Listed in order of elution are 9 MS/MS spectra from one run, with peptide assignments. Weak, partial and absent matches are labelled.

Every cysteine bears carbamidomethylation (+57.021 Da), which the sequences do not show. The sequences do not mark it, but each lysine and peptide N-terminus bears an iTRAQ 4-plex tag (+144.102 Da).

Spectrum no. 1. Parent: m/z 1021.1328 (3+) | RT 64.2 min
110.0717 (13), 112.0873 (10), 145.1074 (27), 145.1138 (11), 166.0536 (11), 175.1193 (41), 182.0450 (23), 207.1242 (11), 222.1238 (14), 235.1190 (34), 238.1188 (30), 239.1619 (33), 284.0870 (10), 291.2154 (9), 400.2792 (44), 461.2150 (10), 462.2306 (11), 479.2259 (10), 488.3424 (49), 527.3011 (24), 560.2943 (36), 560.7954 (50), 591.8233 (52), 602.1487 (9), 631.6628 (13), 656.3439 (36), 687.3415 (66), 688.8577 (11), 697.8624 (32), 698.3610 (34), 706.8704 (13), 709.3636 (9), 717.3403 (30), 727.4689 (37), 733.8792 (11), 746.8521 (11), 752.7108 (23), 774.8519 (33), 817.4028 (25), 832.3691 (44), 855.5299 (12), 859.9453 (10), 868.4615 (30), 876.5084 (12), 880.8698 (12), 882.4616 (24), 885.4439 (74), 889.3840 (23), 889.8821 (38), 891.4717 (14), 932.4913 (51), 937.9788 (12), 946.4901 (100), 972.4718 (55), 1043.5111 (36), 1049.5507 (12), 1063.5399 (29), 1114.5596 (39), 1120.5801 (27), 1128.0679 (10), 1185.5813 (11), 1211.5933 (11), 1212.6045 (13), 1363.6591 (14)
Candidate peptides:
1) AKPAAQS(ph)EEETATS(ph)PAASPTPQSAER picked at isotope +1	80%
2) AKPAAQS(ph)EEETAT(ph)SPAASPTPQSAER picked at isotope +1	10%
3) AKPAAQS(ph)EEET(ph)ATSPAASPTPQSAER picked at isotope +1	5%
The fragments leave the site open.
Protein match: Eukaryotic translation initiation factor 3 subunit B (Eif3b, Q8JZQ9) | Residues: 62-87
Fragment ions (first sequence):
* 175.1193 = y1
* 462.2306 = y4
* 687.3415 = y6
* 885.4439 = y8
* 972.4718 = y9
* 1043.5111 = y10
* 1114.5596 = y11
* 1211.5933 = y12
* 488.3424 = b2
* 727.4689 = b5
* 855.5299 = b6
* 527.3011 = b8-H3PO4²⁺
* 591.8233 = b9-H3PO4²⁺
* 656.3439 = b10-H3PO4²⁺
* 706.8704 = b11-H3PO4²⁺
* 746.8521 = b11-H2O²⁺
* 112.0873 = immonium R-NH3
* 145.1074 = tag ion
* 1212.6045 = y12+i

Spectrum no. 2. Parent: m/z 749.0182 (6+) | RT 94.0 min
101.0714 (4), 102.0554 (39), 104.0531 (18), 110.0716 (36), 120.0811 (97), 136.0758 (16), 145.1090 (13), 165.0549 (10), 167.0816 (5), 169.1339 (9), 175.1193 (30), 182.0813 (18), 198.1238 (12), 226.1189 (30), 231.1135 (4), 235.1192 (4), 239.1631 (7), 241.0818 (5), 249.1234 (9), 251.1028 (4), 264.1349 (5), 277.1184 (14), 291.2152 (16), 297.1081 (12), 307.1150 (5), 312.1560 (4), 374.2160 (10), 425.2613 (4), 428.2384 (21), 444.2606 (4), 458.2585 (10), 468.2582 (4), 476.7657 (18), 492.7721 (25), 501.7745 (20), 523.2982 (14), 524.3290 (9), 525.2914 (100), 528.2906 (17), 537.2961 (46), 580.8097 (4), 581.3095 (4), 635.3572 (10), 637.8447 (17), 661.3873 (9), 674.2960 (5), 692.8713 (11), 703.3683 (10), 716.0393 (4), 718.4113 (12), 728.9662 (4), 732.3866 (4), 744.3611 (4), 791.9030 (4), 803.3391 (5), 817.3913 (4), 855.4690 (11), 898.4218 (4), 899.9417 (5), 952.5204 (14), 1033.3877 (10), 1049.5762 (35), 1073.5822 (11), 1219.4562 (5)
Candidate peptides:
1) GSGEKPASAPVDDT(ph)ESLHSQGEEEFEMPQPPHGHVLHR picked at isotope +2	60%
2) GSGEKPASAPVDDTES(ph)LHSQGEEEFEMPQPPHGHVLHR picked at isotope +2	25%
3) GSGEKPASAPVDDTESLHS(ph)QGEEEFEMPQPPHGHVLHR picked at isotope +2	5%
The fragments leave the site open.
Fragment ions (first sequence):
* 175.1193 = y1
* 425.2613 = y3
* 524.3290 = y4
* 661.3873 = y5
* 718.4113 = y6
* 855.4690 = y7
* 428.2384 = y7²⁺
* 952.5204 = y8
* 476.7657 = y8²⁺
* 1049.5762 = y9
* 525.2914 = y9²⁺
* 637.8447 = y11²⁺
* 703.3683 = y12²⁺
* 374.2160 = b5²⁺
* 458.2585 = b7²⁺
* 501.7745 = b8²⁺
* 1073.5822 = b9
* 537.2961 = b9²⁺
* 635.3572 = b11²⁺
* 692.8713 = b12²⁺
* 580.8097 = y10-NH3²⁺
* 492.7721 = b8-H2O²⁺
* 528.2906 = b9-H2O²⁺
* 791.9030 = b14-H3PO4²⁺
* 899.9417 = b16-H3PO4²⁺
* 198.1238 = internal PQ-CO
* 226.1189 = internal PQ
* 235.1192 = internal PH
* 249.1234 = internal EF-CO
* 277.1184 = internal EF
* 312.1560 = internal PVD
* 101.0714 = immonium Q
* 102.0554 = immonium E
* 104.0531 = immonium M
* 110.0716 = immonium H
* 120.0811 = immonium F
* 145.1090 = tag ion
* 581.3095 = y10-NH3²⁺+i

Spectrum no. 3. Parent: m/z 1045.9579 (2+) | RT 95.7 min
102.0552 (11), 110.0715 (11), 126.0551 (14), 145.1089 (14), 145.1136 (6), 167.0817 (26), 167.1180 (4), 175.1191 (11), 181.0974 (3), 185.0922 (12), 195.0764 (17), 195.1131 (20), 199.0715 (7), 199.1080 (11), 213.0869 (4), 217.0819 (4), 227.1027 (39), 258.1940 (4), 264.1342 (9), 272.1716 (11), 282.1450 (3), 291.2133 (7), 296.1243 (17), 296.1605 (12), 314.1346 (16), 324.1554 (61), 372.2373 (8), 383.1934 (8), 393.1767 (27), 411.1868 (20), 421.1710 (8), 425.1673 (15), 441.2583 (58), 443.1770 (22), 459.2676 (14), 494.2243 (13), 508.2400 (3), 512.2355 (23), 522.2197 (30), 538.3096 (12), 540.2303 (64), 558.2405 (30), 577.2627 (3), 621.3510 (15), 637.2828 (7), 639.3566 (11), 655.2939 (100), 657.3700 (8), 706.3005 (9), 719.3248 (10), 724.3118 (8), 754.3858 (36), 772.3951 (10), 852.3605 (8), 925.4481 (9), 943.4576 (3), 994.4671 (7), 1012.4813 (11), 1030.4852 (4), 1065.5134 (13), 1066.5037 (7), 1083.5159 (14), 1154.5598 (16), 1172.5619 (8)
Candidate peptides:
1) LGGSPTN(deam)GNS(ph)AAPSPPESEP	90%
Modifications: deamidation on N7 and phosphorylation on S10 | Elemental formula: C81[13C]3H132N22[15N]O37P | Theoretical neutral mass: 2089.8963 Da | Backbone bonds with an ion: 8 of 19 | Protein match: Diphosphoinositol polyphosphate phosphohydrolase 3-alpha (Nudt10, P0C027) | Residues: 145-164 | Residues whose order the peaks leave open: P5-T6, G8-N9, S10-S14, P16-P20
Fragment ions:
* 558.2405 = y5
* 655.2939 = y6
* 258.1940 = b1
* 372.2373 = b3
* 459.2676 = b4
* 657.3700 = b6
* 772.3951 = b7
* 943.4576 = b9
* 227.1027 = y2-H2O
* 314.1346 = y3-H2O
* 443.1770 = y4-H2O
* 540.2303 = y5-H2O
* 637.2828 = y6-H2O
* 724.3118 = y7-H2O
* 441.2583 = b4-H2O
* 538.3096 = b5-H2O
* 639.3566 = b6-H2O
* 754.3858 = b7-H2O
* 925.4481 = b9-H2O
* 1012.4813 = b10-H3PO4
* 1083.5159 = b11-H3PO4
* 1154.5598 = b12-H3PO4
* 167.0817 = internal SP-H2O
* 167.1180 = internal PP-CO
* 181.0974 = internal PT-H2O
* 185.0922 = internal SP
* 195.1131 = internal PP
* 199.0715 = internal TN(deam)-H2O
* 199.1080 = internal PT
* 217.0819 = internal TN(deam)
* 264.1342 = internal PSP-H2O
* 282.1450 = internal PSP
* 324.1554 = internal PPE
* 411.1868 = internal SPPE
* 508.2400 = internal PSPPE
* 102.0552 = immonium E
* 145.1089 = tag ion

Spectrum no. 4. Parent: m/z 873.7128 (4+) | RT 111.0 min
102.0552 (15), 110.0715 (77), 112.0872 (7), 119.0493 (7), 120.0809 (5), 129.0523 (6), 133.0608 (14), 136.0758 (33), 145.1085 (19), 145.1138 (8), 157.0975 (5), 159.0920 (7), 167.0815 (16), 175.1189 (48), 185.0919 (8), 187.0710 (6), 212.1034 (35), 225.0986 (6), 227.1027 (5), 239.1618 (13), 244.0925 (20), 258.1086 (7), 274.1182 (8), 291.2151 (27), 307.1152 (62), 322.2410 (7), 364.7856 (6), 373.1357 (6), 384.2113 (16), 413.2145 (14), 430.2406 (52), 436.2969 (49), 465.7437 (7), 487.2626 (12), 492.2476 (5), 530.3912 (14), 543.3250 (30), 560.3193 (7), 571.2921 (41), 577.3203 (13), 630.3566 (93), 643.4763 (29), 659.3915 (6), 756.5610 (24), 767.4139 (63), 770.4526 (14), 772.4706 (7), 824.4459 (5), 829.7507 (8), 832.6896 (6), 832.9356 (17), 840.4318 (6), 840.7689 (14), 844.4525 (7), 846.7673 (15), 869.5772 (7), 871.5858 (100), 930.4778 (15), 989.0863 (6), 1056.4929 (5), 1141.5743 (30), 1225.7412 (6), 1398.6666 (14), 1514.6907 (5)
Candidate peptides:
1) KLLLDPS(ph)STPTKALN(deam)GAEPNYHSLPSAR picked at isotope +1	55%
2) KLLLDPSST(ph)PTKALNGAEPNYHSLPSAR picked at isotope +2	15%
3) KLLLDPSS(ph)TPTKALNGAEPNYHSLPSAR picked at isotope +2	10%
4) KLLLDPS(ph)STPTKALNGAEPNYHSLPSAR picked at isotope +2	5%
5) other	15%
Protein match: Ragulator complex protein LAMTOR1 (Lamtor1, Q9CQ22) | Residues: 20-47
Fragment ions (first sequence):
* 175.1189 = y1
* 430.2406 = y4
* 543.3250 = y5
* 630.3566 = y6
* 767.4139 = y7
* 384.2113 = y7²⁺
* 930.4778 = y8
* 465.7437 = y8²⁺
* 1141.5743 = y10
* 571.2921 = y10²⁺
* 1398.6666 = y13
* 530.3912 = b2
* 643.4763 = b3
* 322.2410 = b3²⁺
* 756.5610 = b4
* 871.5858 = b5
* 436.2969 = b5²⁺
* 413.2145 = y4-NH3
* 1225.7412 = b9-H3PO4
* 157.0975 = internal PS-CO
* 167.0815 = internal PS-H2O
* 185.0919 = internal PS
* 212.1034 = internal PN
* 225.0986 = internal HS
* 227.1027 = internal EP
* 244.0925 = internal N(deam)GA
* 258.1086 = internal GAE
* 373.1357 = internal N(deam)GAE
* 770.4526 = internal PTKALN(deam)
* 102.0552 = immonium E
* 110.0715 = immonium H
* 112.0872 = immonium R-NH3
* 136.0758 = immonium Y
* 145.1085 = tag ion

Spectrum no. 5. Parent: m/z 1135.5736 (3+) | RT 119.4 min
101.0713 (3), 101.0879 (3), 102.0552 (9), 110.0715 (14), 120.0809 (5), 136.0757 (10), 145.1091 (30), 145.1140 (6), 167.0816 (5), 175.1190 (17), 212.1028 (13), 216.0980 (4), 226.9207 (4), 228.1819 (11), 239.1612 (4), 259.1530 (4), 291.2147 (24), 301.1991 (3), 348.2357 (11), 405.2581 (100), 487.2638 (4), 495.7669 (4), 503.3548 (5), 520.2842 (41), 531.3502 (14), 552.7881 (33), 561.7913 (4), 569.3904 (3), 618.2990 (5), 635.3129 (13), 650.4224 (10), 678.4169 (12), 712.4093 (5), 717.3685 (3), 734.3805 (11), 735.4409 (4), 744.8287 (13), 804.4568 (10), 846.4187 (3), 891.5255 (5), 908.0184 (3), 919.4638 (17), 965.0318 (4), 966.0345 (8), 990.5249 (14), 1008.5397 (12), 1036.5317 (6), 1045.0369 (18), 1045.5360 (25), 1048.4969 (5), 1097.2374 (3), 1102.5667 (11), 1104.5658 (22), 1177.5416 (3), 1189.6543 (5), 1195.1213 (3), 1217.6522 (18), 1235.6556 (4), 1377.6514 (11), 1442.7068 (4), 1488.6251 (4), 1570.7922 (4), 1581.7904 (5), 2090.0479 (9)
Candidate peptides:
1) NKFGS(ph)ADNIPNLKDSLEEGQVDDGGK picked at isotope +1	99%
Modifications: phosphorylation on S5 | Elemental formula: C131[13C]12H232N37[15N]4O52P | Theoretical neutral mass: 3402.6792 Da | Backbone bonds with an ion: 15 of 25 | Protein match: Transmembrane and coiled-coil domains protein 1 (Tmcc1, Q69ZZ6) | Residues: 374-399 | Residues whose order the peaks leave open: S5-I9, P10-D14, S15-L16, G19-Q20
Fragment ions:
* 291.2147 = y1
* 348.2357 = y2
* 405.2581 = y3
* 520.2842 = y4
* 635.3129 = y5
* 734.3805 = y6
* 919.4638 = y8
* 1048.4969 = y9
* 1177.5416 = y10
* 1377.6514 = y12
* 1045.0369 = y17²⁺
* 259.1530 = b1
* 531.3502 = b2
* 678.4169 = b3
* 735.4409 = b4
* 1442.7068 = b22²⁺
* 1036.5317 = y17-NH3²⁺
* 804.4568 = b5-H3PO4
* 990.5249 = b7-H3PO4
* 495.7669 = b7-H3PO4²⁺
* 1104.5658 = b8-H3PO4
* 552.7881 = b8-H3PO4²⁺
* 1217.6522 = b9-H3PO4
* 965.0318 = b14-H3PO4²⁺
* 1008.5397 = b15-H3PO4²⁺
* 503.3548 = a2
* 650.4224 = a3
* 1102.5667 = p-H3PO4³⁺
* 212.1028 = internal PN
* 712.4093 = internal PNLKD
* 101.0713 = immonium Q
* 102.0552 = immonium E
* 120.0809 = immonium F
* 145.1091 = tag ion
* 1045.5360 = y17²⁺+i

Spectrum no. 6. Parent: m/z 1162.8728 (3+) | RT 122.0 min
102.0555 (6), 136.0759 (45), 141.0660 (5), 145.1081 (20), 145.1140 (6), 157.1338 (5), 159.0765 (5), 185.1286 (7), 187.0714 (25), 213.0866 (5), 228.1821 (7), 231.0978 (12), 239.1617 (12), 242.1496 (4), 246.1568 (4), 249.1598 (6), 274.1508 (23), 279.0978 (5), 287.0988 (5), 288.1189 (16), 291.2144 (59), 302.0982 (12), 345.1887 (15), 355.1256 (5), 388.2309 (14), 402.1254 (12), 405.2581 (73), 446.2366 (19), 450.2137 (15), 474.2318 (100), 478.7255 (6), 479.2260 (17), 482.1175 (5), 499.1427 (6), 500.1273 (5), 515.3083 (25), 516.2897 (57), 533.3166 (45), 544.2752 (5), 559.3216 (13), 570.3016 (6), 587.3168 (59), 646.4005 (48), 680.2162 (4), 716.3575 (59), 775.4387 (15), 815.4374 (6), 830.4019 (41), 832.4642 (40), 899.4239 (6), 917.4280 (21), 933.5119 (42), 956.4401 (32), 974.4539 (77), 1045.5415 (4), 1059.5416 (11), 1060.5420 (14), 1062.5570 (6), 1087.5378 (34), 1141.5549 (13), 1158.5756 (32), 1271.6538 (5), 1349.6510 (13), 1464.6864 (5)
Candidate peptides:
1) EAELENSGLALYDGNDDADGETETGEIQNK picked at isotope +1	90%
2) EAELENSGLALYDGN(deam)DDADGETETGEIQNK	10%
Either deamidation, or the instrument picked a heavier isotope.
Modifications: only the fixed ones | Elemental formula: C138[13C]6H225N37[15N]2O61 | Theoretical neutral mass: 3484.5845 Da | Backbone bonds with an ion: 20 of 29 | Protein match: Zinc finger CCHC domain-containing protein 8 (Zcchc8, Q9CYA6) | Residues: 328-357 | Residues whose order the peaks leave open: Y12-A18, D19-T22
Fragment ions (first sequence):
* 291.2144 = y1
* 405.2581 = y2
* 533.3166 = y3
* 646.4005 = y4
* 775.4387 = y5
* 832.4642 = y6
* 933.5119 = y7
* 1062.5570 = y8
* 1464.6864 = y12
* 274.1508 = b1
* 345.1887 = b2
* 474.2318 = b3
* 587.3168 = b4
* 716.3575 = b5
* 830.4019 = b6
* 917.4280 = b7
* 974.4539 = b8
* 1087.5378 = b9
* 1158.5756 = b10
* 1271.6538 = b11
* 515.3083 = y3-H2O
* 516.2897 = y3-NH3
* 815.4374 = y6-NH3
* 899.4239 = b7-H2O
* 956.4401 = b8-H2O
* 1141.5549 = b10-NH3
* 246.1568 = a1
* 446.2366 = a3
* 559.3216 = a4
* 1059.5416 = a9
* 141.0660 = internal TG-H2O
* 157.1338 = internal LA-CO
* 159.0765 = internal TG
* 185.1286 = internal LA
* 187.0714 = internal DA
* 213.0866 = internal ET-H2O
* 231.0978 = internal ET
* 242.1496 = internal IQ
* 279.0978 = internal YD
* 287.0988 = internal DGN
* 288.1189 = internal GET
* 302.0982 = internal DDA
* 402.1254 = internal DGND
* 102.0555 = immonium E
* 136.0759 = immonium Y
* 145.1081 = tag ion
* 1060.5420 = a9+i

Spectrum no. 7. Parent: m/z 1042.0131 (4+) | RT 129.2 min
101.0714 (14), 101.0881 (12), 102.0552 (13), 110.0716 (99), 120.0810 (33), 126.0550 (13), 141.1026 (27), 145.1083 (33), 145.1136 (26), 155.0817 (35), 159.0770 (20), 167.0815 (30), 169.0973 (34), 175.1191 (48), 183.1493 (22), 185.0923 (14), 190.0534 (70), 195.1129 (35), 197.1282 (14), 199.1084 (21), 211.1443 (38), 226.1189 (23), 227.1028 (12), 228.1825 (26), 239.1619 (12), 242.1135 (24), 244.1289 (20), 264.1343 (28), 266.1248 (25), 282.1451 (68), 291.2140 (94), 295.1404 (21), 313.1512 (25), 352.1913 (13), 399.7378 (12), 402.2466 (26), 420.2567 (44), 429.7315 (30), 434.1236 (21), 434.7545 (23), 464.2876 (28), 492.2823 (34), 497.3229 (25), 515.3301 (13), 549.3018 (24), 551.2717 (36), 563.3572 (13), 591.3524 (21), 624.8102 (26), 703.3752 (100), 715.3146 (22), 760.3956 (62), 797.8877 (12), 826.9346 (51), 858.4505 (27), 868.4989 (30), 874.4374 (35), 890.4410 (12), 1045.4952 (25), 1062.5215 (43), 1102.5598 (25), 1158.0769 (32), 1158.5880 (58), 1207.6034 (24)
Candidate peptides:
1) EKS(ph)QDGGEFTSTGLALASHQVPPSPLVSTNGPGEEK picked at isotope +1	85%
2) EKS(ph)QDGGEFTSTGLALASHQ(deam)VPPSPLVSTNGPGEEK	5%
Either deamidation, or the instrument picked a heavier isotope.
Modifications: phosphorylation on S3 | Elemental formula: C168[13C]9H284N46[15N]3O64P | Theoretical neutral mass: 4163.0425 Da | Backbone bonds with an ion: 8 of 35 | Protein match: Homer protein homolog 3 (Homer3, Q99JP6) | Residues: 118-153 | Residues whose order the peaks leave open: E1-V21, P22-V27, S28-T29, P32-G33
Fragment ions (first sequence):
* 291.2140 = y1
* 420.2567 = y2
* 549.3018 = y3
* 703.3752 = y5
* 352.1913 = y5²⁺
* 760.3956 = y6
* 874.4374 = y7
* 1062.5215 = y9
* 826.9346 = y15²⁺
* 402.2466 = y2-H2O
* 1045.4952 = y9-NH3
* 858.4505 = b5-H3PO4
* 429.7315 = b5-H3PO4²⁺
* 551.2717 = b8-H3PO4²⁺
* 624.8102 = b9-H3PO4²⁺
* 715.3146 = b10-H2O²⁺
* 797.8877 = b13-H3PO4²⁺
* 1158.0769 = b20-H3PO4²⁺
* 1207.6034 = b21-H3PO4²⁺
* 155.0817 = internal GP
* 159.0770 = internal TG
* 167.0815 = internal PS-H2O
* 183.1493 = internal PL-CO
* 185.0923 = internal PS
* 195.1129 = internal PP
* 197.1282 = internal VP
* 211.1443 = internal PL
* 264.1343 = internal PPS-H2O
* 266.1248 = internal HQ
* 282.1451 = internal PPS
* 492.2823 = internal PPSPL
* 591.3524 = internal PPSPLV
* 101.0714 = immonium Q
* 102.0552 = immonium E
* 110.0716 = immonium H
* 120.0810 = immonium F
* 145.1083 = tag ion
* 1158.5880 = b20-H3PO4²⁺+i

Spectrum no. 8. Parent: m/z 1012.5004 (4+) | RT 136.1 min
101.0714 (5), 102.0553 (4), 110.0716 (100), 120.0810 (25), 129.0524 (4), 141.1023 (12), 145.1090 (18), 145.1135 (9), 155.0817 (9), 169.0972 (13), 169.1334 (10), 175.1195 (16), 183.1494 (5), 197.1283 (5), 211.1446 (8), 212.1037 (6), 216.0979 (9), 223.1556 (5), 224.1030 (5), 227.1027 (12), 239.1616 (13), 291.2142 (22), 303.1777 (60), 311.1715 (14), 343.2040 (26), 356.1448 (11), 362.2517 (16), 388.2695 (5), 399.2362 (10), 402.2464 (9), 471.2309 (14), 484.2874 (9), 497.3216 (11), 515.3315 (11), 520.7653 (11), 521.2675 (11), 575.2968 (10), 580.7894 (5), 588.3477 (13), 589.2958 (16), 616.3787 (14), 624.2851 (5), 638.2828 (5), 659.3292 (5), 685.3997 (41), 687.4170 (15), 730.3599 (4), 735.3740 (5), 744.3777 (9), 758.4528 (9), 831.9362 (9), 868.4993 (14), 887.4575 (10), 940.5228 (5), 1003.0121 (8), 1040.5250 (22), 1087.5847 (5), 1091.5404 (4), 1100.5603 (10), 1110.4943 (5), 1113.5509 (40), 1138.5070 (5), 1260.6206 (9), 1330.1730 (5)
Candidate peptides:
1) DRSSS(ph)APNVHINTIEPVNIDEKFPEVELQDQR picked at isotope +2	30%
2) DRSS(ph)SAPNVHINTIEPVNIDEKFPEVELQDQR picked at isotope +2	20%
3) DRS(ph)SSAPNVHINTIEPVNIDEKFPEVELQDQR picked at isotope +2	20%
4) DRS(ph)SSAPNVHIN(deam)TIEPVNIDEKFPEVELQDQR picked at isotope +1	10%
5) other	20%
Fragment ions (first sequence):
* 175.1195 = y1
* 303.1777 = y2
* 887.4575 = y7
* 1113.5509 = y9
* 1260.6206 = y10
* 1100.5603 = y17²⁺
* 1138.5070 = b9
* 638.2828 = b10²⁺
* 659.3292 = b5-H3PO4
* 730.3599 = b6-H3PO4
* 471.2309 = b8-H3PO4²⁺
* 1040.5250 = b9-H3PO4
* 520.7653 = b9-H3PO4²⁺
* 589.2958 = b10-H3PO4²⁺
* 141.1023 = internal AP-CO
* 169.0972 = internal AP
* 169.1334 = internal PV-CO
* 197.1283 = internal PV
* 212.1037 = internal PN
* 216.0979 = internal NT
* 227.1027 = internal EP
* 311.1715 = internal PNV
* 402.2464 = internal EK
* 101.0714 = immonium Q
* 102.0553 = immonium E
* 110.0716 = immonium H
* 120.0810 = immonium F
* 145.1090 = tag ion
* 521.2675 = b9-H3PO4²⁺+i

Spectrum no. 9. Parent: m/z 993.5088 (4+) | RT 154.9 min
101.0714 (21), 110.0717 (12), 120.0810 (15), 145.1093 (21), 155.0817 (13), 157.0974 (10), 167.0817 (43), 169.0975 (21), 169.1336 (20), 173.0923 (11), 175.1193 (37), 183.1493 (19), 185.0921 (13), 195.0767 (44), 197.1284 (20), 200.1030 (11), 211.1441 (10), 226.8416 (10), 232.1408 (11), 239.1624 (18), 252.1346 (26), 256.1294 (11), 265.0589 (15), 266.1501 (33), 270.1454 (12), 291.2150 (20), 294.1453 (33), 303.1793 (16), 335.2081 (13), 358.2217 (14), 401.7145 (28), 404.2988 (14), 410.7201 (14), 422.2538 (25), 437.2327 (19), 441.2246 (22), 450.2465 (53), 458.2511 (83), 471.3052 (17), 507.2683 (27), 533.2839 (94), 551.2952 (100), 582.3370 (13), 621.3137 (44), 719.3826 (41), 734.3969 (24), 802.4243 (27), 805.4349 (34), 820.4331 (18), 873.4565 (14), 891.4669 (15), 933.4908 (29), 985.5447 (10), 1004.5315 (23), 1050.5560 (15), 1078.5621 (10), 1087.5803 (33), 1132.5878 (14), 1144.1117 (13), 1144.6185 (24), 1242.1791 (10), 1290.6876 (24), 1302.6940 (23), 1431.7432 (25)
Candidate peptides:
1) SAFTPATATGSS(ph)PSPVLGQGEKVEGLQAQALYPWR picked at isotope +1	45%
2) SAFTPATATGSSPS(ph)PVLGQGEKVEGLQAQALYPWR picked at isotope +1	35%
3) SAFTPATATGS(ph)SPSPVLGQGEKVEGLQAQALYPWR picked at isotope +1	15%
4) SAFTPATAT(ph)GSSPSPVLGQGEKVEGLQAQALYPWR picked at isotope +1	10%
The fragments leave the site open.
Protein match: Intersectin-1 (Itsn1, Q9Z0R4) | Residues: 884-918
Fragment ions (first sequence):
* 175.1193 = y1
* 458.2511 = y3
* 621.3137 = y4
* 734.3969 = y5
* 805.4349 = y6
* 933.4908 = y7
* 1004.5315 = y8
* 1132.5878 = y9
* 1302.6940 = y11
* 1431.7432 = y12
* 1087.5803 = y18²⁺
* 1144.1117 = y19²⁺
* 1242.1791 = y21²⁺
* 232.1408 = b1
* 303.1793 = b2
* 450.2465 = b3
* 551.2952 = b4
* 719.3826 = b6
* 820.4331 = b7
* 891.4669 = b8
* 441.2246 = y3-NH3
* 1050.5560 = y17-NH3²⁺
* 1078.5621 = y18-H2O²⁺
* 533.2839 = b4-H2O
* 802.4243 = b7-H2O
* 873.4565 = b8-H2O
* 422.2538 = a3
* 155.0817 = internal AT-H2O
* 157.0974 = internal PS-CO
* 167.0817 = internal PS-H2O
* 169.0975 = internal PA
* 169.1336 = internal PV-CO
* 173.0923 = internal AT
* 185.0921 = internal PS
* 197.1284 = internal PV
* 200.1030 = internal QA
* 252.1346 = internal TPA-H2O
* 265.0589 = internal S(ph)P
* 270.1454 = internal TPA
* 101.0714 = immonium Q
* 120.0810 = immonium F
* 145.1093 = tag ion
* 1144.6185 = y19²⁺+i

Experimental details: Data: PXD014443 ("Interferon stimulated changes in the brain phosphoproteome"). The sample was prepared from Mus musculus. Conditions of this sample: material: primary astrocytes; extract: singly phosphorylated peptides; fraction: 2. Protein cleavage by trypsin. Acquired on Q Exactive.